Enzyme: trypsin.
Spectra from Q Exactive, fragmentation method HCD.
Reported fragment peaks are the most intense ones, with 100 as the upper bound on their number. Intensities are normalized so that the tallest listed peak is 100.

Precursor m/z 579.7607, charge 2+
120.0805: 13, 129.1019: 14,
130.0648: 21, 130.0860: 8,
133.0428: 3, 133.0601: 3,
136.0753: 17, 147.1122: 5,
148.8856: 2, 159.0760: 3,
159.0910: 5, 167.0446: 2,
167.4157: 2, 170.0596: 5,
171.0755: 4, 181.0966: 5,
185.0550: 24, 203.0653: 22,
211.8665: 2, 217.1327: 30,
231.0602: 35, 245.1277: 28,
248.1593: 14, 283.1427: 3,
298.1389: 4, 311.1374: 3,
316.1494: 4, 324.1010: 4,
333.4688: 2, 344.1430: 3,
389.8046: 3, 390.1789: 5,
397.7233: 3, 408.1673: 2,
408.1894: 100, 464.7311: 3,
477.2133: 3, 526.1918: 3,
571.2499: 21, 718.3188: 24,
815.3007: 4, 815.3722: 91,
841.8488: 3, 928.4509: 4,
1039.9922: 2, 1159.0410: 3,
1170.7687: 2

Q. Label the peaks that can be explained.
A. 147.1122 y1; 248.1593 y2; 408.1894 y3; 571.2499 y4; 718.3188 y5; 815.3722 y6; 928.4509 y7; 464.7311 y7²⁺; 231.0602 b2; 344.1430 b3; 129.1019 y1-H2O; 130.0860 y1-NH3; 390.1789 y3-H2O; 203.0653 a2; 316.1494 a3; 217.1327 internal PF-CO; 245.1277 internal PF; 283.1427 internal FY-CO; 311.1374 internal FY; 324.1010 internal YC[+57.0215]; 120.0805 imm F; 133.0428 imm C(cam); 136.0753 imm Y

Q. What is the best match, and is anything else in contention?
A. DDLPFYC[+57.0215]TK
Reliability: near certain, 99%

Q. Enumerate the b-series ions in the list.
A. b2 and b3.

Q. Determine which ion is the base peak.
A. Identity of m/z 408.1894: y3 - the last 3 residues (CTK), charge 1+.